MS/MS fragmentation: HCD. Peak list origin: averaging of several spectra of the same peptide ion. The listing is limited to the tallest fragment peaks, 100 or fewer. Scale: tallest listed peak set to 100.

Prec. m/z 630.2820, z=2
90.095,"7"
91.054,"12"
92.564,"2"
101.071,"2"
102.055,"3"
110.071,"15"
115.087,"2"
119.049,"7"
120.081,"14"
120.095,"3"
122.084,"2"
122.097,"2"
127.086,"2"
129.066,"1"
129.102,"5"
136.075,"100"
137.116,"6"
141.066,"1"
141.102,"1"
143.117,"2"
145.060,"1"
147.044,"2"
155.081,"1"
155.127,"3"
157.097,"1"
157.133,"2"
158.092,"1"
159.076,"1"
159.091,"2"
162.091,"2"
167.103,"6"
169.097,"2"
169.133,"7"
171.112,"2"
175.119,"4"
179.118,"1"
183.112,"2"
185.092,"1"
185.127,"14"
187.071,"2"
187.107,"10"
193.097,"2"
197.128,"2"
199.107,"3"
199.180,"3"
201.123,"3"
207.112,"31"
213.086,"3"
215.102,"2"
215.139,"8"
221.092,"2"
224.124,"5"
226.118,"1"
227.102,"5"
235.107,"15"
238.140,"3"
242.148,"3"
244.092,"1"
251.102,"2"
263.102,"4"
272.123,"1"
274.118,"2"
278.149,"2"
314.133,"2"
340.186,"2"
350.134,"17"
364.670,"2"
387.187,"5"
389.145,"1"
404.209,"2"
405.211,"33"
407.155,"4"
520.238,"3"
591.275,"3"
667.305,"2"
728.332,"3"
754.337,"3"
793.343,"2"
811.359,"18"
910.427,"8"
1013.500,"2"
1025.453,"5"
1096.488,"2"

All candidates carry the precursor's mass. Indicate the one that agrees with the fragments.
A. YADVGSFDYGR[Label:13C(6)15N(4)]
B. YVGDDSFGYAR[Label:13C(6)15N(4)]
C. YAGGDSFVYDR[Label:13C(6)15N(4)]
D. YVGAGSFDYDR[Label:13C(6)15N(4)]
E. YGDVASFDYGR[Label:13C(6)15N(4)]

Choice A (YADVGSFDYGR[Label:13C(6)15N(4)]). Matched fragment ions of the b and y series: 12 for A, 2 for B, 4 for C, 2 for D and 8 for E.

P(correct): 99%
What each peak is: imm(F) (120.081), VG-28 internal (129.102), imm(Y) (136.075), GS internal (145.060), VG internal (157.097), AD-28 internal (159.076), y1 (185.127), AD internal (187.071), DV-28 internal (187.107), YG-28 internal (193.097), a2 (207.112), DV internal (215.102), YG internal (221.092), b2 (235.107), y2 (242.148), FD internal (263.102), DVG internal (272.123), b3 (350.134), y3 (405.211), GSFD internal (407.155), y4 (520.238), y5 (667.305), y6 (754.337), y7-18 (793.343), y7 (811.359), y8 (910.427), y9 (1025.453), y10 (1096.488)